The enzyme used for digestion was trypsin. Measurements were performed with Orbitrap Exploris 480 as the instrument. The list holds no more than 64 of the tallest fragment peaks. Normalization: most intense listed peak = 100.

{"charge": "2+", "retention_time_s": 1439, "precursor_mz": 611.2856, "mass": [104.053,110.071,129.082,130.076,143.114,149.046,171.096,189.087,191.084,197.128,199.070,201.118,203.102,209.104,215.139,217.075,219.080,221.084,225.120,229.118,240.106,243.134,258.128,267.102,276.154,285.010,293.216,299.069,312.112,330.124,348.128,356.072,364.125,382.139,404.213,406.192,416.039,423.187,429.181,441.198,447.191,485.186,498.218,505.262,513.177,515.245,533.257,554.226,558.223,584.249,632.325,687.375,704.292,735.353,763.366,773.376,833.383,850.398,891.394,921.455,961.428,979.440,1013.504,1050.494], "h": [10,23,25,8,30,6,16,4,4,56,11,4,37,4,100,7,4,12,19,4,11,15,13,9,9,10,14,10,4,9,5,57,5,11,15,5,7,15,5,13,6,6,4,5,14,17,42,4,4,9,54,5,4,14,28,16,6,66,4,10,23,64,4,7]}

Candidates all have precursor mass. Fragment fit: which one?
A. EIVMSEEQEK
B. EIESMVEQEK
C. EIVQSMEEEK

EIESMVEQEK, candidate B. How many b and y ions does each candidate match? 5 for A, 8 for B and 3 for C.

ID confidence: 0.99
Annotation:
mz,ion
276.15,y2
404.21,y3
533.26,y4
632.33,y5
763.37,y6
850.40,y7
979.44,y8
243.13,b2
515.25,y4-18
961.43,y8-18
441.20,b4-18
215.14,a2
191.08,int SM-28
219.08,int SM
229.12,int VE
447.19,int ESMV
104.05,imm(M)